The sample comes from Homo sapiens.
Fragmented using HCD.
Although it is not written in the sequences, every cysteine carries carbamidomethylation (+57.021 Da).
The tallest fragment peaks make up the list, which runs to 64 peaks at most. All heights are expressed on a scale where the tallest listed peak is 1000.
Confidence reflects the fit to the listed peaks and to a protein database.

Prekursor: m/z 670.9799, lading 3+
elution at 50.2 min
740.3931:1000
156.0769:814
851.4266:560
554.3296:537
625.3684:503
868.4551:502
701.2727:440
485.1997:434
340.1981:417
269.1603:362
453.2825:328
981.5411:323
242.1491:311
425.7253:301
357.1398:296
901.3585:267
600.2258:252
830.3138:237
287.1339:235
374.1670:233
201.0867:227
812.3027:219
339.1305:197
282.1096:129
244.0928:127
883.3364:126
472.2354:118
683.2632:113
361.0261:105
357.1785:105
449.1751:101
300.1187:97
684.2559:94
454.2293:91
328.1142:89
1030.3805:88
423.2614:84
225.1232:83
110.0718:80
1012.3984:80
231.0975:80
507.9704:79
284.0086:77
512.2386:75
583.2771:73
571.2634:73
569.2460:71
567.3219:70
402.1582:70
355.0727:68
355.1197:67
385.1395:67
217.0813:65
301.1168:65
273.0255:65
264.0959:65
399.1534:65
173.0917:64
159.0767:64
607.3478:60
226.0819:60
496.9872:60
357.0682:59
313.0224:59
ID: [-17.0265]-QSTGQDTEAELQDATLALH
Chance of being right: 0.99
Calculated monoisotopic mass: 2009.9178 Da
Precursor mass error: +0.0 ppm
Cleavages seen: 16 of 18
Protein: Nectin-2 (NECTIN2, Q92692)
Residues: 110-128
Protein's organism: Homo sapiens
Observed mass: 2009.918 Da
Order not fixed by the main ion series: Q1-T3
Ion assignments:
mz,ion
110.0718,imm H
156.0769,y1
159.0767,internal-TG
173.0917,internal-AT
201.0867,internal-EA
217.0813,internal-DT
231.0975,internal-TE
242.1491,internal-LQ
244.0928,internal-QD
269.1603,y2
282.1096,b3-H2O
287.1339,internal-TGQ
300.1187,b3
301.1168,internal-GQD
339.1305,b4-H2O
340.1981,y3
357.1398,b4
357.1785,internal-LQD
374.1670,internal-STGQ
425.7253,y8-H2O(2+)
453.2825,y4
485.1997,b5
554.3296,y5
600.2258,b6
625.3684,y6
683.2632,b7-H2O
701.2727,b7
740.3931,y7
812.3027,b8-H2O
830.3138,b8
851.4266,y8-NH3
868.4551,y8
883.3364,b9-H2O
901.3585,b9
981.5411,y9